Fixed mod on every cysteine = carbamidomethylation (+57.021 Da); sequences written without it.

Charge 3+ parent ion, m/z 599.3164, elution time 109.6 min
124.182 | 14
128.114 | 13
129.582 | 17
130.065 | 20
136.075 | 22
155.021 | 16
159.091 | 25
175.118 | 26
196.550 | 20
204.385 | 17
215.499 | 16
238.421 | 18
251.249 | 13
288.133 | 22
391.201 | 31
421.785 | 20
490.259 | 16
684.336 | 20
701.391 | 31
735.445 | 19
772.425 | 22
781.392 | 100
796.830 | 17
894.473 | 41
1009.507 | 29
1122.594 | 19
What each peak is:
mz,ion
175.118,y1
490.259,y4
684.336,y6
781.392,y7
391.201,y7^2
894.473,y8
1009.507,y9
1122.594,y10
288.133,int. TW
159.091,imm W
Assignment: ATTWTLIDLPGHDSLR (confidence 0.90)
Chemical formula: C80H126N22O25; Precursor mass error: +0.5 ppm; Matched intensity: 53%; Bonds covered: 7 of 15; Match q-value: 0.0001; From protein: Signal recognition particle receptor subunit beta (srprb, A0A671VLV8); Order not shown by the fragments: A1-L6, G11-H12, D13-L15

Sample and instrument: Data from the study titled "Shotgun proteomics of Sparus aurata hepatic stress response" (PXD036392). The sample was prepared from Sparus aurata. The sample: material: liver; trial: overcrowding; time: 54 days. Proteins were digested with trypsin. MS used: Q Exactive.